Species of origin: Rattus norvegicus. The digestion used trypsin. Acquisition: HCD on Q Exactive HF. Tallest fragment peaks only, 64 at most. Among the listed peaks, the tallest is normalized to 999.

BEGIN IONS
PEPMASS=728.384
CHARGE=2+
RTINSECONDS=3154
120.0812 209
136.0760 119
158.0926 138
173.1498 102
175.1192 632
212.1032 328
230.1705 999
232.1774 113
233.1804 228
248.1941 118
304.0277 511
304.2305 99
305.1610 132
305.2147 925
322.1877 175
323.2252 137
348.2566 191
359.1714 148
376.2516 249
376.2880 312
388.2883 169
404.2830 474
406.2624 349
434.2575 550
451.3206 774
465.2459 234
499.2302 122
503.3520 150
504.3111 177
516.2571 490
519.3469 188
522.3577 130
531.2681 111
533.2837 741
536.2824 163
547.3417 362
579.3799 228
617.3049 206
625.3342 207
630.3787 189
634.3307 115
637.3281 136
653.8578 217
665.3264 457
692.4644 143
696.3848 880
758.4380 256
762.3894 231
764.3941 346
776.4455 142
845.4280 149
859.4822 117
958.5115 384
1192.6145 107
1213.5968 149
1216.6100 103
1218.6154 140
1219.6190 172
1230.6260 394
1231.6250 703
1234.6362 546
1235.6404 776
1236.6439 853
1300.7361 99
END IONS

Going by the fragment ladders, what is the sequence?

The neutral mass is 1454.753 Da for the 2+ precursor at m/z 728.384.

Start at 19.018 (water plus a proton) and follow the y series from the C-terminus:
y1 175.1192: +156.1014 = R
y2 322.1877: +147.0685 = F
y4 533.2837: +211.0960 = a gap, perhaps N + P
y5 634.3307: +101.0470 = T
y6 762.3894: +128.0587 = Q
From the final y ion to the whole peptide (MH+): 693.37 = residues left unassigned

From a start of one proton (1.007), the b ions read from the N-terminal end:
b1 434.2575: +433.2502 = E with the terminal +304.21
b2 547.3417: +113.0842 = L/I

b 547.3417 plus y 762.3894 differs from the neutral mass plus two protons by 147.04 = M(+15.99)

Reading, N- to C-terminus: [TMTpro]-ELM[Oxidation]QT(211.0960 Da)FR (unresolved stretches are given as masses). Leu and Ile weigh the same, so both are written L.

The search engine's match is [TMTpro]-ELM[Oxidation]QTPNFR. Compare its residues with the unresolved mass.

Gap 211.0960 -> PN (211.096)
Calculated mass 1454.751 Da; observed 1454.753 Da.

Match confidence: 99%
Peak identities: 120.08: F immonium | 158.09: y1-17 | 175.12: y1 | 305.16: y2-17 | 305.21: cleaved tag | 322.19: y2 | 359.17: int. PNF | 406.26: a1 | 434.26: b1 | 516.26: y4-17 | 519.35: a2 | 533.28: y4 | 547.34: b2 | 617.30: y5-17 | 630.38: b3-64 | 634.33: y5 | 696.38: parent-64^2+ | 758.44: b4-64 | 762.39: y6 | 845.43: y7-64 | 859.48: b5-64 | 958.51: y8-64